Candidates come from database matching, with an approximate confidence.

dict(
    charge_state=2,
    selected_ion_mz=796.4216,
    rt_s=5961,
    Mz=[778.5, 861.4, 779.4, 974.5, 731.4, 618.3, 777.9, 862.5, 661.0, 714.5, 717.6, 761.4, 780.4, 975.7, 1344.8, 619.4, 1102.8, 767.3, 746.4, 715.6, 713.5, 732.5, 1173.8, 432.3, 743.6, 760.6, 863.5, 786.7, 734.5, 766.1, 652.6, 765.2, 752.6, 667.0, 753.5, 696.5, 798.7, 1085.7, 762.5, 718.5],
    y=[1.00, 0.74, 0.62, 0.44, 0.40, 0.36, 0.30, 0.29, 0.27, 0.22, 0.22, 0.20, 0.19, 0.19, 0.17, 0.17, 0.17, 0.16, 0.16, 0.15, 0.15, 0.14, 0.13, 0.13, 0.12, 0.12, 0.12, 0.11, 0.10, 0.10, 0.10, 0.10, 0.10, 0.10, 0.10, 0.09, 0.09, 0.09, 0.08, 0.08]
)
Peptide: SALFAQLN[Deamidated]QGEAITK
Probability: 0.95
Modifications: deamidation on N8
Chemical formula: C70H114N18O24
Intensity explained: 41%
Protein match: Adenylyl cyclase-associated protein 2 (CAP2, P40123)
Protein's organism: Homo sapiens
Observed mass: 1590.829 Da
Order taken from the database: S1-A2, F4-Q6, Q9-E11, A12-K15
Fragment ions: y8 = 861.4, y9 = 974.5, b7 = 731.4, y6 or b6 = 618.3, y8 isotope = 862.5, y12++ = 661.0, y13++ = 717.6, y9 isotope = 975.7, y7 = 746.4, b7-H2O = 713.5, b7 isotope = 732.5, y4 = 432.3

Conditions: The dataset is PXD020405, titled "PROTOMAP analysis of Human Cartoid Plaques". The sample was obtained from Homo sapiens. Sample conditions: material: carotid atherosclerotic plaque tissue; clinical group: carotid atherosclerosis; method: SDS-PAGE in-gel tryptic digest, label-free LC-MS/MS; fraction: gel band 10. Digestion: trypsin. Fragmentation | CID. Fragment tolerance: 0.5 m/z.